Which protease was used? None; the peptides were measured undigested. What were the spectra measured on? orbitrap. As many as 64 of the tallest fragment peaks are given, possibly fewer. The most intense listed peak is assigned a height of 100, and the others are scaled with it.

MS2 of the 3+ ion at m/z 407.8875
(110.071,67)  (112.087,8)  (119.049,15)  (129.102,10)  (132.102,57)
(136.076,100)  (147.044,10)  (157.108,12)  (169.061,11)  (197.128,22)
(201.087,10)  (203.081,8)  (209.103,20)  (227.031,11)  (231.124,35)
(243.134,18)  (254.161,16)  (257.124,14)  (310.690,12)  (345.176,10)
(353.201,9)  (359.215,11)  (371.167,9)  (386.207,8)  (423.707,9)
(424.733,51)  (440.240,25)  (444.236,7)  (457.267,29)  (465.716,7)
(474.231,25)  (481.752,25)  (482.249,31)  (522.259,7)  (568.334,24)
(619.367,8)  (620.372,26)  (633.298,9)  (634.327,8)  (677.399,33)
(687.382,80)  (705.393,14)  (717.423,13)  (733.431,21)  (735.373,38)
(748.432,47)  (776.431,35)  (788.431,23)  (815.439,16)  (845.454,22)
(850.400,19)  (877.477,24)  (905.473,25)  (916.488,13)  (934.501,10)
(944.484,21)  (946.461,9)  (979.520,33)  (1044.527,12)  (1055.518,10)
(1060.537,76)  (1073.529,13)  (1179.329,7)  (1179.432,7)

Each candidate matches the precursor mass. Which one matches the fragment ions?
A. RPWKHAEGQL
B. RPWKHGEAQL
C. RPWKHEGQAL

Option A: RPWKHAEGQL. Counting the matched b and y ions gives 9 for A, 7 for B and 6 for C.

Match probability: 0.99
Explained peaks: {"b_5-H2O": 687.382, "imm. H": 110.071, "y_1": 132.102, "a_6": 748.432, "b_6": 776.431, "a_5": 677.399, "b_3": 440.240, "b_7": 905.473, "b_8 2+": 481.752, "b_4": 568.334, "a_7": 877.477, "b_8-H2O": 944.484, "y_2-NH3": 243.134, "b_2": 254.161, "b_5": 705.393, "b_9-NH3": 1073.529, "b_5 2+": 353.201, "imm. R-NH3": 112.087, "b_7-H2O 2+": 444.236}